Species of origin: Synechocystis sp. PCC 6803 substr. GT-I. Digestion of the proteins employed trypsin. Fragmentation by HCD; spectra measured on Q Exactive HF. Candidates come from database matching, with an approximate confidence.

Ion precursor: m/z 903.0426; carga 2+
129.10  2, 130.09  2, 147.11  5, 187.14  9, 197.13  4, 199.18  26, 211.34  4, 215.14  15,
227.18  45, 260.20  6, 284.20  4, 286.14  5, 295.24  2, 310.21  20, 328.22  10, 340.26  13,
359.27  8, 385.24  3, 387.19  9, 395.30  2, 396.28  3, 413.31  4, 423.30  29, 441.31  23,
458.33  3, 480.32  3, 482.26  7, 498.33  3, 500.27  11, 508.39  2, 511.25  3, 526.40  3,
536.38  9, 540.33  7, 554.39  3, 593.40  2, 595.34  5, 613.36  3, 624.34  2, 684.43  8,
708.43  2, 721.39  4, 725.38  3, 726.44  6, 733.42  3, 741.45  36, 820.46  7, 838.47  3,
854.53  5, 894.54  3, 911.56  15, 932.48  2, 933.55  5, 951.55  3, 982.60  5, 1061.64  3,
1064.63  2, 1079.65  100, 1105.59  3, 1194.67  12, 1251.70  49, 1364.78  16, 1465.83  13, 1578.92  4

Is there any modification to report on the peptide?
No, nothing to report.

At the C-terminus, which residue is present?
K, lysine.

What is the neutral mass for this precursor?
A neutral mass of 1804.071 Da follows from (m/z − 1.00728) × 2.

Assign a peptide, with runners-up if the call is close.
LILTLGDPAGIGPEVVLK, confident, 99%

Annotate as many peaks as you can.
* 129.10 = y(1)-H2O
* 130.09 = y(1)-NH3
* 147.11 = y(1)
* 187.14 = int. LT-CO
* 197.13 = int. LT-H2O
* 199.18 = a(2)
* 215.14 = int. LT
* 227.18 = b(2)
* 260.20 = y(2)
* 286.14 = int. LGD
* 310.21 = int. ILT-H2O
* 328.22 = int. ILT
* 340.26 = b(3)
* 359.27 = y(3)
* 385.24 = int. LTLG
* 387.19 = int. TLGD
* 413.31 = a(4)
* 423.30 = b(4)-H2O
* 441.31 = b(4)
* 458.33 = y(4)
* 526.40 = a(5)
* 536.38 = b(5)-H2O
* 540.33 = y(11)++
* 554.39 = b(5)
* 593.40 = b(6)-H2O
* 684.43 = y(6)
* 708.43 = b(7)-H2O
* 726.44 = b(7)
* 733.42 = y(15)++
* 741.45 = y(7)
* 854.53 = y(8)
* 911.56 = y(9)
* 933.55 = b(10)-H2O
* 951.55 = b(10)
* 982.60 = y(10)
* 1061.64 = y(11)-H2O
* 1064.63 = b(11)
* 1079.65 = y(11)
* 1194.67 = y(12)
* 1251.70 = y(13)
* 1364.78 = y(14)
* 1465.83 = y(15)
* 1578.92 = y(16)

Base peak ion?
The ion y(11) gives the peak at m/z 1079.65; it corresponds to the last 11 residues (PAGIGPEVVLK), charge 1+.

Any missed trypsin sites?
No site was missed.

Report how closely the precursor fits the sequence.
Referenced to the computed m/z of 903.0428, the error is -0.2 ppm.

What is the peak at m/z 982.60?
Peak at m/z 982.60, assigned y(10): the last 10 residues (AGIGPEVVLK), charge 1+.